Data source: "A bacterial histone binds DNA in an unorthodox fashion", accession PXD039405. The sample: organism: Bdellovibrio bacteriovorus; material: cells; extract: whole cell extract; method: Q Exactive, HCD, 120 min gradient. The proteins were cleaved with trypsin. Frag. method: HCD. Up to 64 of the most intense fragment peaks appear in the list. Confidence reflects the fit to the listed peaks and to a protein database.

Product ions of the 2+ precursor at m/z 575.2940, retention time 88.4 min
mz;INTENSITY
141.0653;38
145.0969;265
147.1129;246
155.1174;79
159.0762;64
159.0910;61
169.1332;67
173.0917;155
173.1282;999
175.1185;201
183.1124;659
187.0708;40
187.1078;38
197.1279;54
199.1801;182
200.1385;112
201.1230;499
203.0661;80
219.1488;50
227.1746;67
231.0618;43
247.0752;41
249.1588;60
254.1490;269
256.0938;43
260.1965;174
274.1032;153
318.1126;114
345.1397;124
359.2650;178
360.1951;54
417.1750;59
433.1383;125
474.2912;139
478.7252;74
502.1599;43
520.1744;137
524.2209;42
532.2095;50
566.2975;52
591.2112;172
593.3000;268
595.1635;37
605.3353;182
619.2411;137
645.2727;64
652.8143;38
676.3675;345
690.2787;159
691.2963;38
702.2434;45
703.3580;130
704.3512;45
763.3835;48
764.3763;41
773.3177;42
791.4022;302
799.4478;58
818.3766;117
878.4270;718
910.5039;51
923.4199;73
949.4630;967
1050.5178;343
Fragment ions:
141.0653  AS-H2O internal
145.0969  TA-CO internal
147.1129  y1
159.0762  AS internal
173.0917  TA internal
173.1282  a2
183.1124  b2-H2O
187.0708  DA internal
201.1230  b2
203.0661  SD internal
247.0752  MD internal
254.1490  b3-H2O
256.0938  ASD-H2O internal
260.1965  y2
274.1032  ASD internal
318.1126  DAM internal
345.1397  ASDA internal
359.2650  y3
433.1383  DAMD internal
474.2912  y4
605.3353  y5
676.3675  y6
773.3177  b8-H2O
791.4022  y7
878.4270  y8
949.4630  y9
1050.5178  y10
Top candidate: VTASDAMDVIK (very high)
Formula: C48H84N12O18S | Mass error: -1.1 ppm | Backbone bonds with an ion: 10 of 10 | Protein match: Aldehyde dehydrogenase (B9G79_15495, A0A1Z3NBP2) | Position in protein: 34-44 | Organism: Bdellovibrio bacteriovorus | Precursor neutral mass: 1148.573 Da